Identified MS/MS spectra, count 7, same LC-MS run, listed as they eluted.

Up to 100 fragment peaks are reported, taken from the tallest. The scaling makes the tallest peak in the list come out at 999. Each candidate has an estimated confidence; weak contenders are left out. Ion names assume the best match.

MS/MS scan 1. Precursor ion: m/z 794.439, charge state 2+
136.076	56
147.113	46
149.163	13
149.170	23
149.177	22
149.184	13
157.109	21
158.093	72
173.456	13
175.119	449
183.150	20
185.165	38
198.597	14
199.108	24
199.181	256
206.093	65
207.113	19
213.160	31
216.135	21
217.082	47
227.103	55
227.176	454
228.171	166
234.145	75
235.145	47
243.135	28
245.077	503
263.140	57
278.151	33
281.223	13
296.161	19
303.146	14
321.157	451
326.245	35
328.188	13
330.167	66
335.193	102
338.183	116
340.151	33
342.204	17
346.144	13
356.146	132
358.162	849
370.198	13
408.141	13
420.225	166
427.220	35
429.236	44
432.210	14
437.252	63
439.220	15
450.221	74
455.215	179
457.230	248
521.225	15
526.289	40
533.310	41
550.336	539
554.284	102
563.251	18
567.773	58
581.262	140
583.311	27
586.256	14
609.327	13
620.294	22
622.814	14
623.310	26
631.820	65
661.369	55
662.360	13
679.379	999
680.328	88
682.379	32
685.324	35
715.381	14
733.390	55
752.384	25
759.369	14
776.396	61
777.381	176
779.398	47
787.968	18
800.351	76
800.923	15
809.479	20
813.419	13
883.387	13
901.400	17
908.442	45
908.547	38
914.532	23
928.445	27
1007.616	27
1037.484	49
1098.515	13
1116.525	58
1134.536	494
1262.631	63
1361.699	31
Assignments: 147.113 y1 +K; 234.145 y2 +S; 335.193 y3 +T; 450.221 y4 +D; 581.262 y5 +M; 680.328 y6 +V; 779.398 y7 +V; 908.442 y8 +E; 1037.484 y9 +E; 1134.536 y10 +P; 567.773 y10++; 1262.631 y11 +K; 631.820 y11++; 1361.699 y12 +V; 227.176 b2 +LL; 326.245 b3 +V; 809.479 b7; 908.547 b8 +V; 1007.616 b9 +V; 216.135 y2-H2O; 432.210 y4-H2O; 563.251 y5-H2O; 1116.525 y10-H2O; 622.814 y11-H2O++; 623.310 y11-NH3++; 199.181 a2; 328.188 int. EVV; 340.151 int. EEV-H2O; 346.144 int. VMD; 356.146 int. PEE; 358.162 int. EEV; 455.215 int. PEEV; 457.230 int. EEVV; 554.284 int. PEEVV; 685.324 int. PEEVVM
Candidates:
1. LLVKPEEVVMDTSK (0.99)

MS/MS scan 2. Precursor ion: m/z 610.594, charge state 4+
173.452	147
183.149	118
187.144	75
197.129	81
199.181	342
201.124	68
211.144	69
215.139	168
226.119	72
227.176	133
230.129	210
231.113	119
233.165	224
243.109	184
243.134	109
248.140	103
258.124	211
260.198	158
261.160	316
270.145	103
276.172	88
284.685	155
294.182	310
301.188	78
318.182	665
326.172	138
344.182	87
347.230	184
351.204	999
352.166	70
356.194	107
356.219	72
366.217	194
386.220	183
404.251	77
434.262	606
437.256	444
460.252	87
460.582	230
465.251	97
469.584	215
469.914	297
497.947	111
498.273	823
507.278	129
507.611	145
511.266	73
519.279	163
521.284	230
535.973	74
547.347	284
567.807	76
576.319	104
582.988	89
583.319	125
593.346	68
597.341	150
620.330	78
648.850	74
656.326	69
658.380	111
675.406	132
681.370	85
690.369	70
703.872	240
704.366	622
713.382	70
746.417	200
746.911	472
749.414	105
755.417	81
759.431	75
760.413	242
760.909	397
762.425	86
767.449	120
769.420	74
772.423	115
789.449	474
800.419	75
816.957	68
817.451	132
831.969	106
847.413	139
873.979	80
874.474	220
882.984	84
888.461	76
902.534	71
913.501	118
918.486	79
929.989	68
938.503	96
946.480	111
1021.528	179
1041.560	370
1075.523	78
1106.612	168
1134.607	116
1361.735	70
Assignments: 260.198 y2 +IK; 347.230 y3 +S; 434.262 y4 +S; 547.347 y5 +I; 675.406 y6 +Q; 789.449 y7 +N; 902.534 y8 +I; 767.449 y13++; 831.969 y14++ +E; 913.501 y15++ +Y; 648.850 b10++; 769.420 b12++ +QL; 882.984 b14++ +IN; 658.380 y6-NH3; 772.423 y7-NH3; 258.124 b2-H2O; 386.220 b3-H2O; 597.341 b5-NH3; 888.461 b7-H2O; 703.872 b11-H2O++; 704.366 b11-NH3++; 760.909 b12-NH3++; 816.957 b13-H2O++; 817.451 b13-NH3++; 873.979 b14-H2O++; 874.474 b14-NH3++; 938.503 b15-NH3++; 248.140 a2; 356.194 int. INQ; 519.279 int. HRPQ
Candidates:
1. QFKPLYEHRPQLINQISSIK (0.99)

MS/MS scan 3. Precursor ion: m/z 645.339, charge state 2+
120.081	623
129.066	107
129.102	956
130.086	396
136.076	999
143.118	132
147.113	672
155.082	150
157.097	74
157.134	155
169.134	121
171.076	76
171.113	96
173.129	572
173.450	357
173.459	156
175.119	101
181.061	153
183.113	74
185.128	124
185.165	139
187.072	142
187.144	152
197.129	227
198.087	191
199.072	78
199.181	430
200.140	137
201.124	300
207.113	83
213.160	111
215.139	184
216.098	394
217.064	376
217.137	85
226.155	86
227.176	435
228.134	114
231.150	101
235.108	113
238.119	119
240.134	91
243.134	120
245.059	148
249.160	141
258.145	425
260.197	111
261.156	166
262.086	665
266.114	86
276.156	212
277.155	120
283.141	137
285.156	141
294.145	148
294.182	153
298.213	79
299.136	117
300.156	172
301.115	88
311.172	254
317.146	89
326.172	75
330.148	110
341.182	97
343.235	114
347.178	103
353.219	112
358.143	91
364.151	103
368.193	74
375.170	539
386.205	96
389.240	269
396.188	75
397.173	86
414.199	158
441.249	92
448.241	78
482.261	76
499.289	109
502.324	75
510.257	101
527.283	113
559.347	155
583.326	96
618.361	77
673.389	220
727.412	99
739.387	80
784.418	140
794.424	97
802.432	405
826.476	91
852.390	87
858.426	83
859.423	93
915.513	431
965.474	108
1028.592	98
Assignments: 147.113 y1 +K; 276.156 y2 +E; 389.240 y3 +L; 502.324 y4 +L; 559.347 y5 +G; 673.389 y6 +N; 802.432 y7 +E; 915.513 y8 +L; 1028.592 y9 +L; 262.086 b2 +M(ox)N; 375.170 b3 +L; 129.102 y1-H2O; 130.086 y1-NH3; 258.145 y2-H2O; 784.418 y7-H2O; 198.087 b2-CH4SO; 245.059 b2-NH3; 311.172 b3-CH4SO; 358.143 b3-NH3; 347.178 a3; 285.156 int. NGL; 301.115 int. ENG; 414.199 int. LENG
Candidates:
1. M(ox)NLLENGLLEK (0.90)

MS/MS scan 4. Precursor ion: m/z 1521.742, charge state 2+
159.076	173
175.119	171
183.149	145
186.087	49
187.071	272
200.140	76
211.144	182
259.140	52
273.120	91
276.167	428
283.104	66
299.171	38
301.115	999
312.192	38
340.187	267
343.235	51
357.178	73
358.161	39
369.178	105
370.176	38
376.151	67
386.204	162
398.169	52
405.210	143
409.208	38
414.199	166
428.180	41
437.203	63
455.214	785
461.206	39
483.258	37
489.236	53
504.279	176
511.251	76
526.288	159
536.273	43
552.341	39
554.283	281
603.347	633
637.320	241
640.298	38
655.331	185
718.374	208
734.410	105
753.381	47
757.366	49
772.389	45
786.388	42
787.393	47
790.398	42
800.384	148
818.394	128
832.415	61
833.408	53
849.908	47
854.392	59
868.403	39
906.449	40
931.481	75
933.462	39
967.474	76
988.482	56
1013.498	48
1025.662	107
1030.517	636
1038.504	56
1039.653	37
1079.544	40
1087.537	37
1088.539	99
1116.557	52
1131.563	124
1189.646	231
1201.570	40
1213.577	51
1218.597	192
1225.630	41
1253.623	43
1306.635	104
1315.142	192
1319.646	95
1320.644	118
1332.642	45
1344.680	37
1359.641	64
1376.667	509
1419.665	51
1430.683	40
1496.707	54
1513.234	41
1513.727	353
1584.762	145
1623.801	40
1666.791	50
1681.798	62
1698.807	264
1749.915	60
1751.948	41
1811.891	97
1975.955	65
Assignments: 175.119 y1 +R; 276.167 y2 +T; 405.210 y3 +E; 504.279 y4 +V; 603.347 y5 +V; 718.374 y6 +D; 832.415 y7 +N; 933.462 y8 +T; 1030.517 y9 +P; 1131.563 y10 +T; 1218.597 y11 +S; 1319.646 y12 +T; 1376.667 y13 +G; 1513.727 y14 +H; 757.366 y14++; 1584.762 y15 +A; 1698.807 y16 +N; 849.908 y16++; 1811.891 y17 +I; 906.449 y17++; 1038.504 y19++ +TY; 1315.142 y24++; 187.071 b2 +DA; 301.115 b3 +N; 414.199 b4 +I; 511.251 b5 +P; 753.381 b7 +LE; 868.403 b8 +D; 967.474 b9 +V; 1344.680 b12 +TYI; 259.140 y2-NH3; 1013.498 y9-NH3; 1201.570 y11-NH3; 1359.641 y13-NH3; 1496.707 y14-NH3; 1306.635 y24-NH3++; 283.104 b3-H2O; 1213.577 b11-H2O; 159.076 a2; 273.120 a3; 386.204 a4; 483.258 a5; 1513.234 prec-NH3++; 183.149 int. IP-CO; 186.087 int. AN; 211.144 int. IP; 299.171 int. ANI; 340.187 int. PLE; 358.161 int. LED; 428.180 int. PTND; 455.214 int. PLED; 554.283 int. PLEDV; 655.331 int. PLEDVT; 1320.644 y12 isotope
Candidates:
1. DANIPLEDVTYINAHGTSTPTNDVVETR (0.99)

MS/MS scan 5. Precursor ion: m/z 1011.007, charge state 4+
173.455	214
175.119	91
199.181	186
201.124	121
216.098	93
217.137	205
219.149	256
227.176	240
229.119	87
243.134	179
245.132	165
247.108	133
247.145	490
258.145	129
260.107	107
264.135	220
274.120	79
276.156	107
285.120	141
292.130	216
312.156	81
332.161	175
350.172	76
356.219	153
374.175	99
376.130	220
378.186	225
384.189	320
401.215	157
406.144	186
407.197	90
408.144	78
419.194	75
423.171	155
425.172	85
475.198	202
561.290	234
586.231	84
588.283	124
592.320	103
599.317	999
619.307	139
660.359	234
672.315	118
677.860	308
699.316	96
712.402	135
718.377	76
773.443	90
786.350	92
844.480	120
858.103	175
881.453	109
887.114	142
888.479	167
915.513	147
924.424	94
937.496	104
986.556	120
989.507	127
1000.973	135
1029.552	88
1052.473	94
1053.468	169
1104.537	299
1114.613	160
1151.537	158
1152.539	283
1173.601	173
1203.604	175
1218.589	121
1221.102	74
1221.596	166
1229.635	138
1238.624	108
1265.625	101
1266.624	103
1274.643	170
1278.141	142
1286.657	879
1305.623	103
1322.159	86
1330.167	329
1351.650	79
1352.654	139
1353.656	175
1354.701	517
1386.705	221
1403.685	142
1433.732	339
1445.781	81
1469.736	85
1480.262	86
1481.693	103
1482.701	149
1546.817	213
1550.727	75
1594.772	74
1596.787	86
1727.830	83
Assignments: 1354.701 y12; 677.860 y12++; 937.496 y16++; 1029.552 y18++ +AI; 1173.601 y21++ +GC(cam)A; 858.103 y23+++ +PE; 1330.167 y24++ +S; 887.114 y24+++; 1386.705 y25++ +I; 1265.625 y34+++; 247.145 b2 +VF; 378.186 b3 +M; 1469.736 b13; 1286.657 b23++; 1152.539 b10-H2O; 1278.141 b23-NH3++; 219.149 a2; 332.161 int. SVY-H2O; 350.172 int. SVY; 374.175 int. MLE; 407.197 int. YKD; 586.231 int. PEGC(cam)AA
Candidates:
1. VFMLENSVYSVISPEGC(cam)AAILYKDPNRVEEAANNLK (0.90)

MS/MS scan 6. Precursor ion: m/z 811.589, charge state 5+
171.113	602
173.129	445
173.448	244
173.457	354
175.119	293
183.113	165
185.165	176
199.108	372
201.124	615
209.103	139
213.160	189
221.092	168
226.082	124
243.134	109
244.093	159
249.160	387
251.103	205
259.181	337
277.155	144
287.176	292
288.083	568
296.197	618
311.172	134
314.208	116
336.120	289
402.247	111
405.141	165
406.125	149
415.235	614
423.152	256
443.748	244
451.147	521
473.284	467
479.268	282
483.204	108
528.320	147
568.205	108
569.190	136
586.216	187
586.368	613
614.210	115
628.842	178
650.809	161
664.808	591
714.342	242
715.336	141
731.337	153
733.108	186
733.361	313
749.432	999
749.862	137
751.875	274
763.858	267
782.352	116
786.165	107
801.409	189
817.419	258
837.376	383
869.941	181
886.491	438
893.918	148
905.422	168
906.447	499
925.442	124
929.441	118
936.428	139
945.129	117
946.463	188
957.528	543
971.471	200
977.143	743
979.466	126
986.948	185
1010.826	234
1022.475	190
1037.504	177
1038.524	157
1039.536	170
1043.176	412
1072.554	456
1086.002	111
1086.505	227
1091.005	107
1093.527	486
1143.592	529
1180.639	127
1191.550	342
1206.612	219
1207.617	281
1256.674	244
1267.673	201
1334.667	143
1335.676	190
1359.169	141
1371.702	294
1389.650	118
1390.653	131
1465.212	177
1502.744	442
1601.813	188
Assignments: 175.119 y1 +R; 402.247 y3 +LN; 473.284 y4 +A; 586.368 y5 +L; 749.432 y6 +Y; 886.491 y7 +H; 443.748 y7++; 957.528 y8 +A; 479.268 y8++; 1072.554 y9 +D; 1143.592 y10 +A; 1256.674 y11 +L; 628.842 y11++; 1371.702 y12 +D; 1502.744 y13 +M; 751.875 y13++; 1601.813 y14 +V; 801.409 y14++; 869.941 y15++ +H; 1359.169 y23++; 906.447 y23+++; 1465.212 y25++ +PD; 977.143 y25+++; 1010.826 y26+++ +T; 1043.176 y27+++ +P; 201.124 b2 +IS; 314.208 b3 +I; 183.113 b2-H2O; 296.197 b3-H2O; 173.129 a2; 171.113 int. PT-CO; 199.108 int. PT; 209.103 int. AH; 221.092 int. YG; 249.160 int. IY-CO; 277.155 int. IY; 288.083 int. GDD; 336.120 int. YGD; 451.147 int. YGDD; 483.204 int. HVMD
Candidates:
1. ISIYGDDYPTPDGTC(cam)IRDYIHVMDLADAHYLALNR (0.99)

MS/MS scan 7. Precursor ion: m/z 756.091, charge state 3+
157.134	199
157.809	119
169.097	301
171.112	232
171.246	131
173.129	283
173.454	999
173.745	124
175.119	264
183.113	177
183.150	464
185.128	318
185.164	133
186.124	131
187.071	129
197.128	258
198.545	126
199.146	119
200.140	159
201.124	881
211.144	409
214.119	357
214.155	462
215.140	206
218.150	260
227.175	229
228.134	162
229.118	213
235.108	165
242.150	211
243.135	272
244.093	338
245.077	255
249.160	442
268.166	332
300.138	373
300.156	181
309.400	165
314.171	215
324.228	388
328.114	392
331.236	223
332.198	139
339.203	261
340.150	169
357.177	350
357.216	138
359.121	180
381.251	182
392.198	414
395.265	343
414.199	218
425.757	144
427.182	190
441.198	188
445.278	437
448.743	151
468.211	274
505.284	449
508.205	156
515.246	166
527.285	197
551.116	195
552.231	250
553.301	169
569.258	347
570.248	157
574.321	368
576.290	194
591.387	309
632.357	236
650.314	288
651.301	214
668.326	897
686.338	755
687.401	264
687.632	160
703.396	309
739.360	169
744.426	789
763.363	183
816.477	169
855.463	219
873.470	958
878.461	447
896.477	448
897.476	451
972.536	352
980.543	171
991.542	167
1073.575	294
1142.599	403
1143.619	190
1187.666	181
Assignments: 218.150 y2 +AK; 331.236 y3 +I; 445.278 y4 +N; 574.321 y5 +E; 687.401 y6 +L; 744.426 y7 +G; 873.470 y8 +E; 972.536 y9 +V; 1073.575 y10 +T; 242.150 b2 +QI; 357.177 b3 +D; 686.338 b6 +ETV; 896.477 b8 +PI; 200.140 y2-H2O; 201.124 y2-NH3; 855.463 y8-H2O; 340.150 b3-NH3; 468.211 b4-H2O; 569.258 b5-H2O; 570.248 b5-NH3; 668.326 b6-H2O; 878.461 b8-H2O; 991.542 b9-H2O; 214.155 a2; 300.156 int. EGL; 324.228 int. PII; 395.265 int. PIIA; 414.199 int. GLEN; 897.476 b8 isotope
Candidates:
1. QIDETVPIIALTVEGLENIAK (0.99)

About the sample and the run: Source species: Fusobacterium nucleatum subsp. nucleatum ATCC 23726. Gel band excision with in-gel trypsin digestion, or reduction/alkylation, acetone precipitation, Lys-C/trypsin digestion of total protein; nanoLC-MS/MS on Orbitrap Fusion ETD with EASY-nLC 1000; MaxQuant label-free quantification. Sample conditions: strain: ATCC 23726; material: cells; genome: NZ_CP028109.1. The enzyme used for digestion was trypsin. Fragmentation: HCD; instrument: Orbitrap Fusion.